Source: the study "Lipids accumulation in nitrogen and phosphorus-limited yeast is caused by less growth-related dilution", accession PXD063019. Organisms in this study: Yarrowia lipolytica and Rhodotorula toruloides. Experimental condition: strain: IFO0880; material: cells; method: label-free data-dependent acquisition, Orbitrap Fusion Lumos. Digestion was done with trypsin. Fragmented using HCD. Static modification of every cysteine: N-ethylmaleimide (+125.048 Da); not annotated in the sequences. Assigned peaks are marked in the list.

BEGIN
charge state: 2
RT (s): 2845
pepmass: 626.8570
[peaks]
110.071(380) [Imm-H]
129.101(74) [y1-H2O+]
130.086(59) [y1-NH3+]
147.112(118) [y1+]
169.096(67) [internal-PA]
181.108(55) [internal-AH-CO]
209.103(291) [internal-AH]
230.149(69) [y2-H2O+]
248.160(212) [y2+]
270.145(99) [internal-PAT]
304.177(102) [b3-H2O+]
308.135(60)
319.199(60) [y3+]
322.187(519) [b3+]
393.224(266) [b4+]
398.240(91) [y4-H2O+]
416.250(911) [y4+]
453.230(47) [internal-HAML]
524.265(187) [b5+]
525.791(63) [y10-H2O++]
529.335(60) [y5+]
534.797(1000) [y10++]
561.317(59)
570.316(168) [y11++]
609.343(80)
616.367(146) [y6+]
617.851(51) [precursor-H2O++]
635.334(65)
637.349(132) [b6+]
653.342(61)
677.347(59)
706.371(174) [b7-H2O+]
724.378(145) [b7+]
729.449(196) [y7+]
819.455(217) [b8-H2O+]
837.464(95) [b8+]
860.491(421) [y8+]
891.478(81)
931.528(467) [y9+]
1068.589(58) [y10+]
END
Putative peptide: LAHAMLSIPATK - secure
Bonds covered: 11 of 11